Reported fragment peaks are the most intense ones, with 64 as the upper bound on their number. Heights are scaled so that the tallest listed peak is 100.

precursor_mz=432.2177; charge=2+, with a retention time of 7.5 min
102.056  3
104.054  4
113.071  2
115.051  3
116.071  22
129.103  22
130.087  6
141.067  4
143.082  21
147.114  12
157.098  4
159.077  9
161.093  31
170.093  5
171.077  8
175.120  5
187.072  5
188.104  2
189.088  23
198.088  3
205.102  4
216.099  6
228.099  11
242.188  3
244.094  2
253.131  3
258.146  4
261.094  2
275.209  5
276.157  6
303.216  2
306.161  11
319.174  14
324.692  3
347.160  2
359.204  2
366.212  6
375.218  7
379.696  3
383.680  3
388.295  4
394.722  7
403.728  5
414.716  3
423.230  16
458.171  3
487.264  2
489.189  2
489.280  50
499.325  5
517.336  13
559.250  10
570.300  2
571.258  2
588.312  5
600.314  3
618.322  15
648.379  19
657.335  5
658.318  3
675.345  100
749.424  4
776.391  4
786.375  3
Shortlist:
1. STGEGLGRS - 0.99
Modifications: none; Theoretical neutral mass: 862.4145 Da; Error: +7.4 ppm; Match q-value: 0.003; Stretches of unproven order: G5-L6, G7-R8
Assignments:
102.056  3 [imm E]
104.054  4 [unknown]
113.071  2 [unknown]
115.051  3 [unknown]
116.071  22 [unknown]
129.103  22 [unknown]
130.087  6 [unknown]
141.067  4 [internal-TG-H2O]
143.082  21 [unknown]
147.114  12 [unknown]
157.098  4 [unknown]
159.077  9 [internal-TG]
161.093  31 [a2]
170.093  5 [unknown]
171.077  8 [b2-H2O]
175.120  5 [unknown]
187.072  5 [internal-GE]
188.104  2 [unknown]
189.088  23 [b2]
198.088  3 [unknown]
205.102  4 [unknown]
216.099  6 [unknown]
228.099  11 [b3-H2O]
242.188  3 [unknown]
244.094  2 [internal-GEG]
253.131  3 [unknown]
258.146  4 [unknown]
261.094  2 [unknown]
275.209  5 [unknown]
276.157  6 [unknown]
303.216  2 [unknown]
306.161  11 [unknown]
319.174  14 [y3]
324.692  3 [unknown]
347.160  2 [unknown]
359.204  2 [unknown]
366.212  6 [unknown]
375.218  7 [unknown]
379.696  3 [b8++]
383.680  3 [unknown]
388.295  4 [unknown]
394.722  7 [unknown]
403.728  5 [unknown]
414.716  3 [unknown]
423.230  16 [unknown]
458.171  3 [unknown]
487.264  2 [unknown]
489.189  2 [unknown]
489.280  50 [y5]
499.325  5 [unknown]
517.336  13 [unknown]
559.250  10 [unknown]
570.300  2 [unknown]
571.258  2 [unknown]
588.312  5 [unknown]
600.314  3 [y6-H2O]
618.322  15 [y6]
648.379  19 [unknown]
657.335  5 [y7-H2O]
658.318  3 [y7-NH3]
675.345  100 [y7]
749.424  4 [unknown]
776.391  4 [y8]
786.375  3 [unknown]

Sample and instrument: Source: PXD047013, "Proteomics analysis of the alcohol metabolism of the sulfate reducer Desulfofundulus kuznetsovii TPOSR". The sample comes from Desulfofundulus sp. TPOSR. Sample details: strain: TPOSR (DSM 110707); genome: GCF_011393055.1; material: cells; time: mid-exponential phase. The proteins were cleaved with trypsin. Spectra from Orbitrap Exploris 480, fragmentation method HCD.